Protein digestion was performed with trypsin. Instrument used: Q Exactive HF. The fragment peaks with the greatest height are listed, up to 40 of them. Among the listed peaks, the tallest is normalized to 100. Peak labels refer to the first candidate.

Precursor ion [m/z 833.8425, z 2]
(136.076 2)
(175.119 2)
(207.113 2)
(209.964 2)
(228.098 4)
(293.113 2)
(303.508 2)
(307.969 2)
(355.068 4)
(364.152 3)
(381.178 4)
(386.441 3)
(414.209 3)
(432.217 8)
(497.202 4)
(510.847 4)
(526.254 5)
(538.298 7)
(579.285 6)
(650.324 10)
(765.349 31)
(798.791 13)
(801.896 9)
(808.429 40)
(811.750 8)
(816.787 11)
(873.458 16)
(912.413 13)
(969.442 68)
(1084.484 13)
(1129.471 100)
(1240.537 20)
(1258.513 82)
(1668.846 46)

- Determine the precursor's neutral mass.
  Take the m/z, subtract 1.00728, multiply what remains by 2, and you get 1665.670 Da.

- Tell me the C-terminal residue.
  Arginine [R].

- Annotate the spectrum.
  175.12: y1 +R; 432.22: y4 +GEA; 579.29: y5 +F; 650.32: y6 +A; 765.35: y7 +D; 912.41: y8 +F; 969.44: y9 +G; 1129.47: y10 +C[Carbamidomethyl]; 1258.51: y11 +E; 414.21: y4-H2O; 228.10: b3-H2O; 293.11: int(YE); 364.15: int(AYE); 136.08: Imm-Y

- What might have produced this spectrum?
  SSAYEC[Carbamidomethyl]GFDAFGEAR
Conf.: high

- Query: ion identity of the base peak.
  The peak at m/z 1129.471 is y10: the last 10 residues (CGFDAFGEAR), charge 1+.